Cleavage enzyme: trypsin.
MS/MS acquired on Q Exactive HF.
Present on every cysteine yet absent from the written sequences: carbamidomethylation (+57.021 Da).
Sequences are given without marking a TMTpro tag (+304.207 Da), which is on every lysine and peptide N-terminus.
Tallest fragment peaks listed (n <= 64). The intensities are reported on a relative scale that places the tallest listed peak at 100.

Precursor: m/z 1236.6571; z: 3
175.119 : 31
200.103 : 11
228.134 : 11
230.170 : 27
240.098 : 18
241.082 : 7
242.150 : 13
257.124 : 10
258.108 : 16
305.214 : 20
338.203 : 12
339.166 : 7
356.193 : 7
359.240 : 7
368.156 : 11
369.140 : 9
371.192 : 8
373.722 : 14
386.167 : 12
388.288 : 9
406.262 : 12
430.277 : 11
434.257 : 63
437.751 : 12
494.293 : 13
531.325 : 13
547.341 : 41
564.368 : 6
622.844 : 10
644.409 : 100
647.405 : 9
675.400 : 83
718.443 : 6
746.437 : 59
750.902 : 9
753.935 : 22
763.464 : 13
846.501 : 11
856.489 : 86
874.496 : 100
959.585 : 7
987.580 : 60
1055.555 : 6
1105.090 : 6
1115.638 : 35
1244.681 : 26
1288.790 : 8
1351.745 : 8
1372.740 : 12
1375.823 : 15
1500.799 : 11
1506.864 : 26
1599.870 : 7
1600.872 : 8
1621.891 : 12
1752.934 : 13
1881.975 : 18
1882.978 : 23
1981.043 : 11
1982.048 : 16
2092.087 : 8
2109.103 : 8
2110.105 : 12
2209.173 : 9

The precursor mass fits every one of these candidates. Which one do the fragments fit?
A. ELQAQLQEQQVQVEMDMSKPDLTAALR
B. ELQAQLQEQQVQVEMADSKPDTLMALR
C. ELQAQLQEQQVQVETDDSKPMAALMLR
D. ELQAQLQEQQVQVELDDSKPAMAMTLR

Option: A; peptide: ELQAQLQEQQVQVEMDMSKPDLTAALR.

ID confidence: 99%
Fragment matches: 175.12 (y1) | 200.10 (internal-QA) | 228.13 (internal-QV) | 240.10 (internal-QE-H2O) | 242.15 (internal-LQ) | 257.12 (internal-QQ) | 258.11 (internal-QE) | 305.21 (cleaved tag) | 356.19 (internal-QQV) | 359.24 (y3) | 368.16 (internal-QEQ-H2O) | 371.19 (internal-LQE) | 386.17 (internal-QEQ) | 406.26 (a1) | 430.28 (y4) | 434.26 (b1) | 531.33 (y5) | 547.34 (b2) | 644.41 (y6) | 647.41 (a3) | 675.40 (b3) | 718.44 (a4) | 746.44 (b4) | 753.94 (y11^2) | 846.50 (a5) | 856.49 (y8) | 874.50 (b5) | 959.59 (a6) | 987.58 (b6) | 1115.64 (b7) | 1244.68 (b8) | 1288.79 (y9) | 1372.74 (b9) | 1375.82 (y10) | 1500.80 (b10) | 1506.86 (y11) | 1599.87 (b11) | 1600.87 (b11 M+1) | 1621.89 (y12) | 1752.93 (y13) | 1881.98 (y14) | 1882.98 (y14 M+1) | 1981.04 (y15) | 1982.05 (y15 M+1) | 2092.09 (y16-NH3) | 2109.10 (y16) | 2110.11 (y16 M+1)